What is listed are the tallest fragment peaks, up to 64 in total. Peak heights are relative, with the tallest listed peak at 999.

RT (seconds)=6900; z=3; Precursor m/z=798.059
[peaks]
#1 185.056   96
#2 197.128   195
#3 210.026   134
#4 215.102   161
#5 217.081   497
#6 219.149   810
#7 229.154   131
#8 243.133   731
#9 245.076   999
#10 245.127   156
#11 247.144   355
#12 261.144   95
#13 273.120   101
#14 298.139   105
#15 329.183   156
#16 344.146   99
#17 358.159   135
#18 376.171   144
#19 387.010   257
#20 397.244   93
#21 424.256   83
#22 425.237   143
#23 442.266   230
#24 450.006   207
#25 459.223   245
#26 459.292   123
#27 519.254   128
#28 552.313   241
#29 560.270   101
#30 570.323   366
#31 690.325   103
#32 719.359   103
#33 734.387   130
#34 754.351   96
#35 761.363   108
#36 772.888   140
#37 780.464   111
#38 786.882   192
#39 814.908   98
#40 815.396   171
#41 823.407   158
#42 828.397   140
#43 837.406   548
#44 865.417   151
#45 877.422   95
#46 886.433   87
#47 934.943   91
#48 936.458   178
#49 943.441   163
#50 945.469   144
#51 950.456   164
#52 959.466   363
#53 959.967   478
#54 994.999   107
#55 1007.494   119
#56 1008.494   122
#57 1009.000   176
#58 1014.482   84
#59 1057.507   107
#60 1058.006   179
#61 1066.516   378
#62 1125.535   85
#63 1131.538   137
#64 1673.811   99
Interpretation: FVSGQKSMAASGNLGHTPFVDEL
Match confidence: 0.98
Formula: C105H162N28O34S; Calculated mass: 2391.1529 Da; Share of listed intensity explained: 65%; Backbone bonds with an ion: 12 of 22; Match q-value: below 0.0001; Observed mass: 2391.155 Da
Annotation: 215.10 internal-VD; 217.08 internal-DE-CO; 219.15 a2; 243.13 y2-H2O; 245.08 internal-DE; 245.13 internal-PF; 247.14 b2; 261.14 y2; 273.12 internal-SGQ; 344.15 internal-VDE; 358.16 y3-H2O; 376.17 y3; 459.22 internal-PFVD; 519.25 b5; 719.36 y6; 734.39 b7; 786.88 b16++; 828.40 b17-H2O++; 837.41 b17++; 865.42 b8; 877.42 b18-NH3++; 936.46 b9; 950.46 b19-H2O++; 959.47 b19++; 959.97 b19++ iso1; 1007.49 b10; 1008.49 b10 iso1; 1009.00 b20++; 1014.48 y9; 1057.51 b21-H2O++; 1058.01 b21-NH3++; 1066.52 b21++; 1673.81 b17

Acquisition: The study's record names Homo sapiens and Mus musculus. Protease for the digest: trypsin. The instrument was Q Exactive.